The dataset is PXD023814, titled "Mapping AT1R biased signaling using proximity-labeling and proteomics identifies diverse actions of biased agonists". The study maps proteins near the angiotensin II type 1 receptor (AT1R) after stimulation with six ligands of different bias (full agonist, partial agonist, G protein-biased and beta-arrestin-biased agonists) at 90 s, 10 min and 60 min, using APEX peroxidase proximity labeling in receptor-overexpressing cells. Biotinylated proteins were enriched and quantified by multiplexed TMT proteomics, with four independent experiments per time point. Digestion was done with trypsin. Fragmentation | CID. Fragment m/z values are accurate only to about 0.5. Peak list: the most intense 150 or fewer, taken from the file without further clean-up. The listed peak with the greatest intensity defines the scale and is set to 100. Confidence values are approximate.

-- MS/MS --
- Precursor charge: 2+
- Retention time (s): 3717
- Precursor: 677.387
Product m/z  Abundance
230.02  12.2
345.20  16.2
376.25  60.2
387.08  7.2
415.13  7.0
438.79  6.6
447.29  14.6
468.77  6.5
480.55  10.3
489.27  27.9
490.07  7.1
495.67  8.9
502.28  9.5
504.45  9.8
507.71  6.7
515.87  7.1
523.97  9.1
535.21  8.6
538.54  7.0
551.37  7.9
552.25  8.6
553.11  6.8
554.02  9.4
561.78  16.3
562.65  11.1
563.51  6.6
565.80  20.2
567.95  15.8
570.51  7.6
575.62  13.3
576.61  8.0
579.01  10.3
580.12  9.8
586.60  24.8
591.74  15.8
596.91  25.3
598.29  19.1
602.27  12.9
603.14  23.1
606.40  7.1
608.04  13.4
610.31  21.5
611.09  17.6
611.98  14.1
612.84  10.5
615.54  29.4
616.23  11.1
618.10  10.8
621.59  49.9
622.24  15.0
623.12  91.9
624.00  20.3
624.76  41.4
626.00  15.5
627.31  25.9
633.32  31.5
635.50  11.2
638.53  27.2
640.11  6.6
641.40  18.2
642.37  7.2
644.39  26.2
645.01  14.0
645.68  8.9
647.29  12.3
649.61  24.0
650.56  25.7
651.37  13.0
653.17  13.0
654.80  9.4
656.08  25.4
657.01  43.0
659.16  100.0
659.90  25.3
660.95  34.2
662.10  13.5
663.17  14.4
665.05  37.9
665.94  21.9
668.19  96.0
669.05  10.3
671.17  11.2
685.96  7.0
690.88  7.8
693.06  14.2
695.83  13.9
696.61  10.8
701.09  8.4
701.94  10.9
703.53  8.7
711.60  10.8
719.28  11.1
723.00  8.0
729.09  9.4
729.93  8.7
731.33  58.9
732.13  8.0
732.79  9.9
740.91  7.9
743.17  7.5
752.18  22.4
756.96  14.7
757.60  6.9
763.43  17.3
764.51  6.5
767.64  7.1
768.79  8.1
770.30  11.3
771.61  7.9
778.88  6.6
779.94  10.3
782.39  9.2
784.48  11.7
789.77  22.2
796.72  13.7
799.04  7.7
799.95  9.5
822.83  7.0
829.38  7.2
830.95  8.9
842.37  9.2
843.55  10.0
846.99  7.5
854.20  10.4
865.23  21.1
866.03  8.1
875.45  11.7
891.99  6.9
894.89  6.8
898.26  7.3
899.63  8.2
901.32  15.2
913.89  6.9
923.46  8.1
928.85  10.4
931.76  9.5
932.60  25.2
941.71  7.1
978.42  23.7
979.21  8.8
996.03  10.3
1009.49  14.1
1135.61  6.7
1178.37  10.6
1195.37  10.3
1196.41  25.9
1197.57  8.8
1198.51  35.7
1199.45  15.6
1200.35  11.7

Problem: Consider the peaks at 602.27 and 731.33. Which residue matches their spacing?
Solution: Measured gap 129.06 versus residue mass 129.04: a match to glutamate (E).

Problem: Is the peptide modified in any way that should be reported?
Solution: Yes, the following: a TMT 6/10/11-plex tag on the N-terminus and a TMT 6/10/11-plex tag on K7.

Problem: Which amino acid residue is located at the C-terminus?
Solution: K = lysine.

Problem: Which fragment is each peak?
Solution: 376.25 is y(1) +K(+229.16), 489.27 is y(2) +L, 602.27 is y(3) +L, 731.33 is y(4) +E, 1009.49 is y(6) +YD, 345.20 is b(1) +(+229.16)-D, 623.12 is b(3) +YD, 752.18 is b(4) +E, 865.23 is b(5) +L, 978.42 is b(6) +L, 829.38 is y(5)-NH3, 668.19 is precursor-H2O(2+), 624.00 is b(3) isotope

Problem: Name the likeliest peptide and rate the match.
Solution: (+229.16)-DYDELLK(+229.16) - 95%

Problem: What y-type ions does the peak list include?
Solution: y1, y2, y3, y4 and y6.